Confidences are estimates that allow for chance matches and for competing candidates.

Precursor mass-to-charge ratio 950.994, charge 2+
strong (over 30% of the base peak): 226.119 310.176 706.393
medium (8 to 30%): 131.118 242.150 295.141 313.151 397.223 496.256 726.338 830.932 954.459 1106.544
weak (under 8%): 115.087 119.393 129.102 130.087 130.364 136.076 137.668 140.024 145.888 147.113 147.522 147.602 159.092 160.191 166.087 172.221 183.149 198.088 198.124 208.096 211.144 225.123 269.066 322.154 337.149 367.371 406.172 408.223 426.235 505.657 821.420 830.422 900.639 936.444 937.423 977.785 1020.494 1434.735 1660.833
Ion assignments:
129.102	y1-H2O
130.087	y1-NH3
136.076	imm(Y)
147.113	y1
159.092	imm(W)
183.149	int PL-CO
198.124	int QP-CO
211.144	int PL
225.123	b2-NH3
226.119	int QP
242.150	b2
295.141	int PQS-H2O
310.176	y2
313.151	int PQS
397.223	int PLW
426.235	int PQSL
496.256	y3
706.393	y5
821.420	y6
830.422	y14^2+
1106.544	y9
1434.735	y12
Best candidate: IQPQSLQGDLN(+0.98)PLWYK
Estimated confidence: 0.99
Formula: C88H133N21O26; Calculated mass: 1899.9731 Da; Share of listed intensity explained: 68%; From protein: Protein kintoun (DNAAF2, Q9NVR5); Residues: 543-558; Protein's organism: Homo sapiens; Precursor neutral mass: 1899.973 Da

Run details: Species of origin: Homo sapiens. Digested with trypsin. Peptides were fragmented with HCD.